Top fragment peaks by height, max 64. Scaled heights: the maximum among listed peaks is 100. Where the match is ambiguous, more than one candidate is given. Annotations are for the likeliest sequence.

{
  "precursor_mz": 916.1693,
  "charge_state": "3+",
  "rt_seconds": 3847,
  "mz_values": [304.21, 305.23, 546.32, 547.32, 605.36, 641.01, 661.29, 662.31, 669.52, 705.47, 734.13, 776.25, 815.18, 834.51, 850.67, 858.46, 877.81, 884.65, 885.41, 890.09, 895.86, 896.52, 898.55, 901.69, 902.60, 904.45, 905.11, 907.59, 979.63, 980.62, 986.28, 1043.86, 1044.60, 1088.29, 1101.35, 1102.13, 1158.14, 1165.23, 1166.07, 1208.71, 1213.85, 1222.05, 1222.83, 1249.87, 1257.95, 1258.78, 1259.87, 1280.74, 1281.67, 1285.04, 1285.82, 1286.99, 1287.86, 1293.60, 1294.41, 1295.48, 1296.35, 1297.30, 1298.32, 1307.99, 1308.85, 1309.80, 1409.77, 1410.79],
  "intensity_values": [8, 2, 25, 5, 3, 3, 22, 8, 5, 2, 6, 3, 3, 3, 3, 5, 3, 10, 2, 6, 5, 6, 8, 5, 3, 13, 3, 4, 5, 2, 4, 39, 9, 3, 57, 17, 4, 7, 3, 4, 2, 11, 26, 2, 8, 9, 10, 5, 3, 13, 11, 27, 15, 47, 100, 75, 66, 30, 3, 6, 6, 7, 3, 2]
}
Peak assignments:
- 304.21: y2 +ER
- 546.32: y4 +LE
- 661.29: y5 +D
- 776.25: y6 +D
- 1208.71: y7 +K[TMTpro]
- 669.52: y8^2 +E
- 734.13: y9^2 +E
- 884.65: y12^2 +TAE
- 1165.23: y14^2 +K[TMTpro]E
- 850.67: b2 +[TMTpro]-LK[TMTpro]
- 979.63: b3 +E
- 1280.74: b6 +TAE
- 641.01: b6^2
- 1409.77: b7 +E
- 705.47: b7^2
- 986.28: b9^2 +EK[TMTpro]
- 1043.86: b10^2 +D
- 1101.35: b11^2 +D
- 1222.05: b13^2 +LE
- 1286.99: b14^2 +E
- 547.32: y4 13C
- 662.31: y5 13C
- 980.62: b3 13C
- 1281.67: b6 13C
- 1410.79: b7 13C
Possible sequences:
#1 [TMTpro]-LK[TMTpro]ETAEEEK[TMTpro]DDLEER (confident, 99%)
PTMs: a TMTpro tag on the N-terminus, a TMTpro tag on K2 and a TMTpro tag on K9; Error: +0.2 ppm; Protein: Golgin subfamily B member 1 (GOLGB1, Q14789); Residues: 1911-1925; Order taken from the database: T4-E6, L12-E13

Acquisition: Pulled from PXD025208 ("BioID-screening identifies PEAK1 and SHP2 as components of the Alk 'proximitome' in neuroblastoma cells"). organism=Homo sapiens. Protein cleavage by trypsin. Peptides were fragmented with CID and the spectra were recorded on Orbitrap Fusion Lumos. Low-resolution MS/MS; allow 0.5 m/z on fragment masses.